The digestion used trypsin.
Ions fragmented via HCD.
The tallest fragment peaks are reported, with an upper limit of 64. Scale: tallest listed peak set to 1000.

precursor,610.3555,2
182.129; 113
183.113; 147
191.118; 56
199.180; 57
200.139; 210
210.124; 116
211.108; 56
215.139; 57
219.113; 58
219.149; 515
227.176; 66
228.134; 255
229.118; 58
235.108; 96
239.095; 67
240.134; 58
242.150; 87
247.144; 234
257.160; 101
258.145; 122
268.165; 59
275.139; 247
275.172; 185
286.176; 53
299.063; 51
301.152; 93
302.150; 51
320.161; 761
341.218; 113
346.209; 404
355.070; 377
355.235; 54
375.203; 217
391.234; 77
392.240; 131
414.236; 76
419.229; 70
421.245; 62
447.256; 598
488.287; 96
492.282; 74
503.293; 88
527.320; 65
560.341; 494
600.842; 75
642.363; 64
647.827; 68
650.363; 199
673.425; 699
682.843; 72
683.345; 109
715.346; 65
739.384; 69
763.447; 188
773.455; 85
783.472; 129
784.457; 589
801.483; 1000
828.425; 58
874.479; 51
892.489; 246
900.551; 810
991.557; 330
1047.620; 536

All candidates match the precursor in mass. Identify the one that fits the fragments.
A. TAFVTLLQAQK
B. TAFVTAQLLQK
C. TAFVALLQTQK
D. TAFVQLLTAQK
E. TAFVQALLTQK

It's D: TAFVQLLTAQK.

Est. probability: 0.99
Fragment assignments: 801.483 is y7, 900.551 is y8, 320.161 is b3, 673.425 is y6, 447.256 is y4, 784.457 is y7-17, 1047.620 is y9, 219.149 is internal-FV-28, 560.341 is y5, 346.209 is y3, 228.134 is internal-VQ, 247.144 is internal-FV, 375.203 is internal-FVQ, 200.139 is internal-VQ-28, 275.172 is y2, 392.240 is y7-18^2, 783.472 is y7-18, 258.145 is y2-17, 341.218 is internal-VQL, 257.160 is y2-18, 488.287 is internal-FVQL, 301.152 is internal-TAQ, 242.150 is internal-QL, 773.455 is b7, 391.234 is a4, 414.236 is internal-LTAQ, 419.229 is b4, 227.176 is internal-LL, 642.363 is b6-18, 268.165 is internal-LTA-18, 219.113 is internal-AF, 199.180 is internal-LL-28, 215.139 is internal-LT, 191.118 is internal-AF-28, 355.235 is internal-QLL, 286.176 is internal-LTA, 302.150 is b3-18